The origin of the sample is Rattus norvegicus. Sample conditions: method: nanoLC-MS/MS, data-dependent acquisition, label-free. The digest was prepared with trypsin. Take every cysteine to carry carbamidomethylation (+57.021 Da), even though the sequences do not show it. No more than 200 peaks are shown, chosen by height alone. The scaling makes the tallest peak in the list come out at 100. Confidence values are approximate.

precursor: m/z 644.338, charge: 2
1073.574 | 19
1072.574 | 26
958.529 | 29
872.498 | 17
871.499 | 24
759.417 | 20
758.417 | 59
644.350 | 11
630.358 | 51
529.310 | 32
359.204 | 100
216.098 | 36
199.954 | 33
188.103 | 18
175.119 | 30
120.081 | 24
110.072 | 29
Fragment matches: {"175.119": "y1", "359.204": "y3", "529.310": "y5", "630.358": "y6", "758.417": "y7", "871.499": "y8", "958.529": "y9", "1072.574": "y10", "216.098": "b2", "188.103": "a2", "759.417": "y7 isotope", "872.498": "y8 isotope", "1073.574": "y10 isotope"}
Candidates, best first: {"NTNSLQTGIPSR": "very high"}
PTMs: none | Chemical formula: C52H90N18O20 | Intensity explained: 83% | Bond coverage: 8 of 11 | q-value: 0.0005 | Protein's organism: Rattus norvegicus | Precursor neutral mass: 1286.661 Da | Cleavage: one end was not made by the enzyme